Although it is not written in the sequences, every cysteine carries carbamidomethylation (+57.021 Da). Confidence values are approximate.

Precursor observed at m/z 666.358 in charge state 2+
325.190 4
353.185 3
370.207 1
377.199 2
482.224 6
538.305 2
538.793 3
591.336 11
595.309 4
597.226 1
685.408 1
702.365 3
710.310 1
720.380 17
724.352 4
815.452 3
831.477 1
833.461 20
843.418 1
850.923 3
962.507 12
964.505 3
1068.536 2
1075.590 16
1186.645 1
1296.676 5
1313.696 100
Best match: QQLELEK[hydroxyisobutyryl]ETK, 0.90
Mods: hydroxyisobutyrylation on K7
Elemental formula: C57H98N14O22
Residues whose order the peaks leave open: E8-K10
Peak annotations:
377.199,y3+
591.336,y4+
720.380,y5+
833.461,y6+
962.507,y7+
1075.590,y8+
538.305,y8++
370.207,b3+
702.365,y5-H2O+
815.452,y6-H2O+
353.185,b3-NH3+
482.224,b4-NH3+
595.309,b5-NH3+
724.352,b6-NH3+

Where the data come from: The sample is from Mus musculus. The sample: material: kidney. The digesting enzyme was trypsin. Instrument used: timsTOF Pro. The software merged each recognised isotope cluster into one peak at charge 1.